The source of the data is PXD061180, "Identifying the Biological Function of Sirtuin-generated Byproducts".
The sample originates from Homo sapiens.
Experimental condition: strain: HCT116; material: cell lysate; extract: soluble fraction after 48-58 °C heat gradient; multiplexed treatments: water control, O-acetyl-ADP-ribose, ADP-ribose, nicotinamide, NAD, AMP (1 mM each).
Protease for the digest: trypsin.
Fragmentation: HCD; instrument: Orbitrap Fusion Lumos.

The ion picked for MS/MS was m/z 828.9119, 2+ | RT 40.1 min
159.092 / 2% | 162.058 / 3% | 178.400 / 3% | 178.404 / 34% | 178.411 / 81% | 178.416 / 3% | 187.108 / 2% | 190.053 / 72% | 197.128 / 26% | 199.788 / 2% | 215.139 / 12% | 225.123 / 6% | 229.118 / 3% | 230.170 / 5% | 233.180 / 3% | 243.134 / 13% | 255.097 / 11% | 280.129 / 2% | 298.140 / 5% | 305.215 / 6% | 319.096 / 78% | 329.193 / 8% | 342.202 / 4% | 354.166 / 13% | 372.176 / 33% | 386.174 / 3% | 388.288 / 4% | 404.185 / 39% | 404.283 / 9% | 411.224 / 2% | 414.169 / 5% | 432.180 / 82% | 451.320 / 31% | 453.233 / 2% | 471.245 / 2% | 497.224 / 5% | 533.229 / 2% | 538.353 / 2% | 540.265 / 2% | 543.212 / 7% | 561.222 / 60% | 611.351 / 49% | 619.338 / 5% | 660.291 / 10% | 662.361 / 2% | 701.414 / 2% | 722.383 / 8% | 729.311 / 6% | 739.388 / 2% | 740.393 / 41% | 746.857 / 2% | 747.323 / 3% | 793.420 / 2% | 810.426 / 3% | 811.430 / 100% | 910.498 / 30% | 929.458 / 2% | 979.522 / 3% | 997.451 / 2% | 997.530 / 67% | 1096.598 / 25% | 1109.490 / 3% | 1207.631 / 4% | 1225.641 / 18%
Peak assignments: 451.32 (y1 +K(tmtpro)); 611.35 (y2 +C(cam)); 740.39 (y3 +E); 811.43 (y4 +A); 910.50 (y5 +V); 997.53 (y6 +S); 1096.60 (y7 +V); 1225.64 (y8 +E); 190.05 (b1 +(ac)-M(ox)); 319.10 (b2 +E); 432.18 (b3 +I); 561.22 (b4 +E); 660.29 (b5 +V); 747.32 (b6 +S); 722.38 (y3-H2O); 793.42 (y4-H2O); 979.52 (y6-H2O); 1207.63 (y8-H2O); 255.10 (b2-CH4SO); 414.17 (b3-H2O); 497.22 (b4-CH4SO); 543.21 (b4-H2O); 729.31 (b6-H2O); 162.06 (a1); 404.19 (a3); 533.23 (a4); 187.11 (VS internal); 215.14 (EI-CO internal); 225.12 (EI-H2O internal); 229.12 (EV internal); 243.13 (EI internal); 342.20 (IEV internal); 354.17 (EIE-H2O internal); 372.18 (EIE internal); 471.25 (EIEV internal); 305.22 (whole tag)
Rank 1: (ac)-M(ox)EIEVSVAEC(cam)K(tmtpro) - 99%
Modifications: acetylation on the N-terminus, oxidation on M1, carbamidomethylation on C10 and a TMTpro tag on K11; Molecular formula: C63[13C]7H118N14[15N]2O25S2; Precursor error: +1.3 ppm; Matched intensity: 79%; Bonds covered: 10 of 10; Protein: PALM2-AKAP2 fusion protein (PALM2AKAP2, Q9Y2D5); Residues: 232-242; Observed mass: 1655.809 Da; Residues the ladder does not order: none